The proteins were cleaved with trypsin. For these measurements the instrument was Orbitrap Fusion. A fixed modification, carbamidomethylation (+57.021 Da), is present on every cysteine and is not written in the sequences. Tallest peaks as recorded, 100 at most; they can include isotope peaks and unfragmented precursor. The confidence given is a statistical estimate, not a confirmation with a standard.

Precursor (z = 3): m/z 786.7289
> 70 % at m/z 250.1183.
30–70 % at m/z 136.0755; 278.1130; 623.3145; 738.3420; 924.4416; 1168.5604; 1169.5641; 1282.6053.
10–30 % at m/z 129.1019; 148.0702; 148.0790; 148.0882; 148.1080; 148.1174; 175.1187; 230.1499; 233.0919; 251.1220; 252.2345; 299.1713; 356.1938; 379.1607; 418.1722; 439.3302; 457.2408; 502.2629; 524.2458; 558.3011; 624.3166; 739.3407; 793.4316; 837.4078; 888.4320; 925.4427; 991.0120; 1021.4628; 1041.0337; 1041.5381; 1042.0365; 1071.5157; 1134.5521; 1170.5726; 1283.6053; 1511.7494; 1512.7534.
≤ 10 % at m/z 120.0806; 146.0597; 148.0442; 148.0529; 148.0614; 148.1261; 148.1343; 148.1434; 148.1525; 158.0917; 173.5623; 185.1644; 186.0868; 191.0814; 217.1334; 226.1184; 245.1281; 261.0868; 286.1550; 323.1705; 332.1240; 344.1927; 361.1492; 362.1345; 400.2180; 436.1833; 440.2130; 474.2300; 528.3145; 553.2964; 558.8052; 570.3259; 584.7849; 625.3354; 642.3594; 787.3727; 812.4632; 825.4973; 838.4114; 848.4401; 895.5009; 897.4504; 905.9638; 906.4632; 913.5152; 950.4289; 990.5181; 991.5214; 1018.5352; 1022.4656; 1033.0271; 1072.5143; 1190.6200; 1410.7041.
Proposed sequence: NYTGINAITKNPFSVDVGYER
Confidence: confident
PTMs: none | Elemental formula: C105H160N28O34 | Calculated mass: 2357.1652 Da | Precursor mass error: -0.1 ppm | Matched intensity: 66% | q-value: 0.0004 | Measured neutral mass: 2357.165 Da | Order not shown by the fragments: N1-Y2, I5-N6, A7-I8, G18-E20
Assigned peaks: {"250.1183": "a2", "1168.5604": "y10", "623.3145": "y5", "924.4416": "y8", "1169.5641": "y10 M+1", "1282.6053": "y11", "738.3420": "y6", "278.1130": "b2", "136.0755": "Y immonium", "925.4427": "y8 M+1", "524.2458": "y4", "1041.5381": "y19^2 M+1", "837.4078": "y7", "175.1187": "y1", "1283.6053": "y11 M+1", "1511.7494": "y13", "739.3407": "y6 M+1", "991.0120": "y18^2 M+1", "1042.0365": "y19^2 M+2", "624.3166": "y5 M+1", "230.1499": "int. TK", "299.1713": "int. INA", "356.1938": "int. GINA", "379.1607": "b3", "1170.5726": "y10 M+2", "1071.5157": "y9", "1512.7534": "y13 M+1", "1041.0337": "y19^2", "418.1722": "b4-H2O", "251.1220": "a2 M+1", "990.5181": "y18^2", "848.4401": "y15^2", "261.0868": "b2-NH3", "1190.6200": "b11", "1072.5143": "y9 M+1", "186.0868": "int. NA", "217.1334": "int. PF-CO", "838.4114": "y7 M+1", "584.7849": "y10^2", "436.1833": "b4", "362.1345": "b3-NH3", "400.2180": "int. NAIT", "1410.7041": "y12", "991.5214": "y18^2 M+2", "361.1492": "b3-H2O", "158.0917": "y1-NH3", "120.0806": "F immonium", "344.1927": "int. TKN", "245.1281": "int. PF"}